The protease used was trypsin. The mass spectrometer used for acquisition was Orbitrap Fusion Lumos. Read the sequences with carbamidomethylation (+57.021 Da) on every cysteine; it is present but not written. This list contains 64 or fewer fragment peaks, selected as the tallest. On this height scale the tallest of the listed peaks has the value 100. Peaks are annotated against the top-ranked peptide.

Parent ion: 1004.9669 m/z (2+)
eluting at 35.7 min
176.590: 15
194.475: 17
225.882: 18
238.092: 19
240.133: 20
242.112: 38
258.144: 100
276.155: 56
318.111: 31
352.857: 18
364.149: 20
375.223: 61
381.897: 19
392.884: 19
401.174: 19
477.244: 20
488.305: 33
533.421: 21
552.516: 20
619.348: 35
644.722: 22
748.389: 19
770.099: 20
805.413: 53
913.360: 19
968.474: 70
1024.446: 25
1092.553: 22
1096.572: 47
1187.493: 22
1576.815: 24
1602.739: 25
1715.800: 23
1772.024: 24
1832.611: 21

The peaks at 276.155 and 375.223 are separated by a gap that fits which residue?
Between the peaks lies a gap of 99.068, matching valine (V), for which the residue mass is 99.068.

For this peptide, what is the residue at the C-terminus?
K (lysine).

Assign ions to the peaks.
276.155	y2
375.223	y3
488.305	y4
619.348	y5
748.389	y6
805.413	y7
968.474	y8
1096.572	y9
1602.739	y13
913.360	b8
258.144	y2-H2O
242.112	b3-H2O
1024.446	b9-NH3
1187.493	b10-NH3
318.111	internal GEM
364.149	internal TFD

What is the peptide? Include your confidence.
ASTFDNNYKYGEMLVEK (99%)

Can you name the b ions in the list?
b8.